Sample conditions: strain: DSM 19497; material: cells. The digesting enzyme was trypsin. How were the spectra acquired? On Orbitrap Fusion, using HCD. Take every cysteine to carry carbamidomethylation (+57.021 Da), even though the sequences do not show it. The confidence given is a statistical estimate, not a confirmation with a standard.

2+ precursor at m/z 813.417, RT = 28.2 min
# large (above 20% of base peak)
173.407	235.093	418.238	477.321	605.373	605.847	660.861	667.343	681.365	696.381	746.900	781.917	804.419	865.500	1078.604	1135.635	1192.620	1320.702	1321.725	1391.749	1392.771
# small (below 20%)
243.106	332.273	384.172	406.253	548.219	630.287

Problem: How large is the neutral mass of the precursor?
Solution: Neutral mass = 2 × (m/z − 1.00728) = 1624.819 Da.

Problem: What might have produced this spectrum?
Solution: ILLHQPYGGVGGQATD
Posterior probability: 99%

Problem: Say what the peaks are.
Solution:
y2 235.09
b4 477.32
b5 605.37
b13 2+ 660.86
b14 2+ 696.38
b15 2+ 746.90
parent-H2O 2+ 804.42
b7 865.50
b10 1078.60
b11 1135.64
b13 1320.70
b14 1391.75

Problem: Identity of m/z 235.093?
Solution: The ion observed at m/z 235.093 is y2. It represents the last 2 residues (TD), charge 1+.

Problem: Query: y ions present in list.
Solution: y2.

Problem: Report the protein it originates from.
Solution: ATP-dependent Clp protease proteolytic subunit (clpP, A0A0D8FXX7), residues 124 to 139.

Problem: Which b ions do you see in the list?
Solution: b4, b5, b7, b10, b11, b13, b14 and b15.